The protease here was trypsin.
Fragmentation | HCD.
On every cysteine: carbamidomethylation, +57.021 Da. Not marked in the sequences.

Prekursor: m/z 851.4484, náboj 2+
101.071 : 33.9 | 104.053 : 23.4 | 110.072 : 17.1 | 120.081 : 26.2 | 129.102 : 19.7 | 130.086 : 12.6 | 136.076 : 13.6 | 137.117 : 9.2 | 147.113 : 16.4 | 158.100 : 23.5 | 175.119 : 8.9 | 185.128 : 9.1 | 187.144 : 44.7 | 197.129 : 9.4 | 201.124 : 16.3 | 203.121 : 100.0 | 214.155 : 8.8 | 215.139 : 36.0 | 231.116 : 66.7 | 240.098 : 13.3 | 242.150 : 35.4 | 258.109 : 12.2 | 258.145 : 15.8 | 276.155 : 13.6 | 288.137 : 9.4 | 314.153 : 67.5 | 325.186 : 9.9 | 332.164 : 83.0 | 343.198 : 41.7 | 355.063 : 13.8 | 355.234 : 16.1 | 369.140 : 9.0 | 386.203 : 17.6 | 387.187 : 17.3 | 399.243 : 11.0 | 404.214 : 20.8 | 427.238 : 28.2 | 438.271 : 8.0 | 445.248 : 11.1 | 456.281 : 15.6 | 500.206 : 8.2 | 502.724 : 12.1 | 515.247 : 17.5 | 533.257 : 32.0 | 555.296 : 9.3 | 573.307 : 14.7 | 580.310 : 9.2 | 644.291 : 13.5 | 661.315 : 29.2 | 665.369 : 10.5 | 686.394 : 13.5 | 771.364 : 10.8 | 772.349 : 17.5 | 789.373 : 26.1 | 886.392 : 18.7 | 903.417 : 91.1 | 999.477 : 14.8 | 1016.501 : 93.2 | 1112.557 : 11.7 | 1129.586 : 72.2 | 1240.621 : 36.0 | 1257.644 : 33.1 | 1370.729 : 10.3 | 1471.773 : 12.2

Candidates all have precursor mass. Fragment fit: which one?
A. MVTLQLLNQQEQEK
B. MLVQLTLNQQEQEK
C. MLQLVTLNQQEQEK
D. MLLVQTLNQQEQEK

Option A.

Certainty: almost certain, 99%
Peak assignments: y1 at 147.11, y2 at 276.16, y3 at 404.21, y4 at 533.26, y5 at 661.32, y6 at 789.37, y7 at 903.42, y8 at 1016.50, y9 at 1129.59, y10 at 1257.64, y11 at 1370.73, y12 at 1471.77, b2 at 231.12, b3 at 332.16, b4 at 445.25, b5 at 573.31, b6 at 686.39, y1-H2O at 129.10, y1-NH3 at 130.09, y2-H2O at 258.15, y3-H2O at 386.20, y3-NH3 at 387.19, y4-H2O at 515.25, y5-NH3 at 644.29, y6-H2O at 771.36, y6-NH3 at 772.35, y7-NH3 at 886.39, y8-NH3 at 999.48, y9-NH3 at 1112.56, y10-NH3 at 1240.62, b3-H2O at 314.15, b4-H2O at 427.24, b5-H2O at 555.30, a2 at 203.12, TL-CO internal at 187.14, TL-H2O internal at 197.13, VT internal at 201.12, LQ-CO internal at 214.16, TL internal at 215.14, QE-H2O internal at 240.10, LQ internal at 242.15, QE internal at 258.11, TLQ-H2O internal at 325.19, TLQ internal at 343.20, LQL internal at 355.23, TLQL internal at 456.28, NQQE internal at 500.21, imm(Q) at 101.07, imm(M) at 104.05